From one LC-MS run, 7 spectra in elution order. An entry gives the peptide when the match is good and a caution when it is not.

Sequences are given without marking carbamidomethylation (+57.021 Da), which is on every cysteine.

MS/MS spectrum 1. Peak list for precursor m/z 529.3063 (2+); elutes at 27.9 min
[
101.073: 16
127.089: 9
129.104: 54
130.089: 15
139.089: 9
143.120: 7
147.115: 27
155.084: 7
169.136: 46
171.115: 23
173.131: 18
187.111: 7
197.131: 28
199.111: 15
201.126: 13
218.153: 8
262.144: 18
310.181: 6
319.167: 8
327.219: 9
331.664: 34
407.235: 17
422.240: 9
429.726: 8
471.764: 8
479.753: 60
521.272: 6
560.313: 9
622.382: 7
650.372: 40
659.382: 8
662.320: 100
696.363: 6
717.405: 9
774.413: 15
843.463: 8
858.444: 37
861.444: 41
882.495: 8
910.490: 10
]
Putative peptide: unidentified

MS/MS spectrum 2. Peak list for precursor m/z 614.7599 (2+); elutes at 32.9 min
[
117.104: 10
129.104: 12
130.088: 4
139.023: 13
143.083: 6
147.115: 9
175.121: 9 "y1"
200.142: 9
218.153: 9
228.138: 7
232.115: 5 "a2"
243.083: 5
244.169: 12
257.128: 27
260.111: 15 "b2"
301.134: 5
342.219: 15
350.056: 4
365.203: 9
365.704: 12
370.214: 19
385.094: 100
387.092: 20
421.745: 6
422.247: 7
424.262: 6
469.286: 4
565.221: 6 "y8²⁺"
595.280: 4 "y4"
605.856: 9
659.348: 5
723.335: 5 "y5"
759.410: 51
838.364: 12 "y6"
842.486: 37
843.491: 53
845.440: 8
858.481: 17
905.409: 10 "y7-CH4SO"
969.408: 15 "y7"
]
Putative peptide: VCMDQCM[+15.9949]IR
Conf.: 90%
Monoisotopic mass: 1227.4869 Da | Error: +15.0 ppm | Order not fixed by the main ion series: C6-I8

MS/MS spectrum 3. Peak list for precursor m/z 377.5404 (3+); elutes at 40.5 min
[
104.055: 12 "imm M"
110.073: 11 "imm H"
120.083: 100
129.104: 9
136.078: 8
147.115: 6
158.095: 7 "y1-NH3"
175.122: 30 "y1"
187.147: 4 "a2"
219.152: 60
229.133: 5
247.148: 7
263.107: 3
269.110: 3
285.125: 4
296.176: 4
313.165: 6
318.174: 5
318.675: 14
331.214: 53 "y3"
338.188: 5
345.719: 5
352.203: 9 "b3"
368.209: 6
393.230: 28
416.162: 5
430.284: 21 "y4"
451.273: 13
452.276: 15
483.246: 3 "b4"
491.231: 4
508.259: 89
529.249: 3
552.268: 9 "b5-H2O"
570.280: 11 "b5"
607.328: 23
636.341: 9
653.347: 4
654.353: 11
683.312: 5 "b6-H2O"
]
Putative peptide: TLHMSMVGVR
Conf.: 90%
Monoisotopic mass: 1129.5736 Da | Error: +22.7 ppm | Protein: Transcription-repair-coupling factor (mfd, A0A2X0SDE7) | Order not fixed by the main ion series: T1-H3, G8-V9

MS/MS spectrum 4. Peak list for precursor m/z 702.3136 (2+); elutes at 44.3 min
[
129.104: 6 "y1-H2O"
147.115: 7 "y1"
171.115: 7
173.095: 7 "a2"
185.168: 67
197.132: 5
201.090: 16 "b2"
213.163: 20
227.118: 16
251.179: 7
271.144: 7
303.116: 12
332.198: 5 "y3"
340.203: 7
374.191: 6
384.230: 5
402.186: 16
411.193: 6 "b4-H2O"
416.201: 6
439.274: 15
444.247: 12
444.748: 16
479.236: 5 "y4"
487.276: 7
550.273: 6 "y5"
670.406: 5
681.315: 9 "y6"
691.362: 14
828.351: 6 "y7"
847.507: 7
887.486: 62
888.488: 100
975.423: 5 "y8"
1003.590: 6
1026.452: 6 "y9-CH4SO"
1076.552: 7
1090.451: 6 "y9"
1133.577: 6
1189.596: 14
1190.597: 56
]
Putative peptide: EALDFM[+15.9949]MAM[+15.9949]GQK
Conf.: 85%
Monoisotopic mass: 1402.5931 Da | Error: +13.9 ppm | Order not fixed by the main ion series: E1-A2, G10-Q11
Probable co-eluting peptide: VIGGGMPVGAYAGPR/2 at m/z 701.38, with b2 213.163, b5 384.230, y7 691.362, y9 887.486, y13 1189.596

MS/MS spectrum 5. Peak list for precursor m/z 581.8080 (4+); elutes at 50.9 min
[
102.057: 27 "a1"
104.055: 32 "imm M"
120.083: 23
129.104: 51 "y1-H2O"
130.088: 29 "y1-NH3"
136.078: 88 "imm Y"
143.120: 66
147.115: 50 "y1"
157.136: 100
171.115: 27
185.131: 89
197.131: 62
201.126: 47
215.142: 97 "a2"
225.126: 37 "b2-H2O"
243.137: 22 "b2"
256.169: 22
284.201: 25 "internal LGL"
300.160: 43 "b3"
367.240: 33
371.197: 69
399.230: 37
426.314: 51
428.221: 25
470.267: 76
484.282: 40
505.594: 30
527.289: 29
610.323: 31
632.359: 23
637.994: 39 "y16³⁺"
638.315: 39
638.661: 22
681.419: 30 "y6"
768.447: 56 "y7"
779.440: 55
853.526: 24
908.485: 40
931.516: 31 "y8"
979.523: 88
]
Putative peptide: ELGLLNNHIEEMYSGHQLVK
Conf.: 90%
Monoisotopic mass: 2323.1631 Da | Error: +17.1 ppm | Protein: ABC transporter ATP-binding protein (BTBSAS_160006, A0A1D2L2S1) | Order not fixed by the main ion series: E1-L2, L5-M12, G15-V19

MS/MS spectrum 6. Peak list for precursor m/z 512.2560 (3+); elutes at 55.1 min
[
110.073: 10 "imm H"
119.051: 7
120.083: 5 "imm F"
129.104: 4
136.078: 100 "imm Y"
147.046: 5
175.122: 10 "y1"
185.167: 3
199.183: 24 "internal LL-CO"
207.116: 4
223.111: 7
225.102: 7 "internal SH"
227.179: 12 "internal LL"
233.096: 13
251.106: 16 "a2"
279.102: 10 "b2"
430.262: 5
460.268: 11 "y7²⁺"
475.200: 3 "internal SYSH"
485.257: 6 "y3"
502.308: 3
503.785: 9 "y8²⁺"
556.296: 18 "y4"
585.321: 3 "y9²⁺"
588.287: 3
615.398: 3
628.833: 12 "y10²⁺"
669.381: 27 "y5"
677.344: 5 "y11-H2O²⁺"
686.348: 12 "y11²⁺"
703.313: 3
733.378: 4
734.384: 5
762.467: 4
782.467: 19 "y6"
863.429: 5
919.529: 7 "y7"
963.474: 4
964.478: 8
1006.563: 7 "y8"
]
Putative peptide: YDSYSHLLAYFR
Conf.: 99%
Monoisotopic mass: 1533.7252 Da | Error: +13.6 ppm | Protein: Uncharacterized protein (CNY62_02905, A0A291BW23) | Order not fixed by the main ion series: Y10-F11

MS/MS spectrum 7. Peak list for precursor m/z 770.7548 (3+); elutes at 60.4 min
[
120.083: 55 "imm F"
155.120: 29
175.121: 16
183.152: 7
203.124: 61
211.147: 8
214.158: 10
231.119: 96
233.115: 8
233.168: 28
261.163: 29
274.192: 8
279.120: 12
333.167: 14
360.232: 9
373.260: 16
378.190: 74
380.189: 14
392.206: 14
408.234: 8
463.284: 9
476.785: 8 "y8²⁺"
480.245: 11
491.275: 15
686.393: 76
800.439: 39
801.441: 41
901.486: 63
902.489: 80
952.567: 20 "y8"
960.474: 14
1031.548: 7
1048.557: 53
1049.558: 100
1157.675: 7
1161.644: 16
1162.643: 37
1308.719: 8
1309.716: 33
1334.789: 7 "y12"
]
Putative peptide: [-17.0265]-QIAAM[+15.9949]HPEVPLATPALLFYTK
Conf.: 40%

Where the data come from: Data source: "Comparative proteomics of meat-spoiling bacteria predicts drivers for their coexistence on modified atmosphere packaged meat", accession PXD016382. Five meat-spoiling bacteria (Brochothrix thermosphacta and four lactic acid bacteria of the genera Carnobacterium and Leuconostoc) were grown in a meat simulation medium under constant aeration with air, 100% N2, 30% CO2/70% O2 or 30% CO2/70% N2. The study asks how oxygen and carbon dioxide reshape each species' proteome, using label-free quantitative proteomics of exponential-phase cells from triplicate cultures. Conditions of this sample: material: bacterial cells; medium: meat simulation medium; time: exponential growth phase. Protein digestion was performed with trypsin. The peptide ions were fragmented by HCD; the mass spectrometer was Q Exactive HF-X.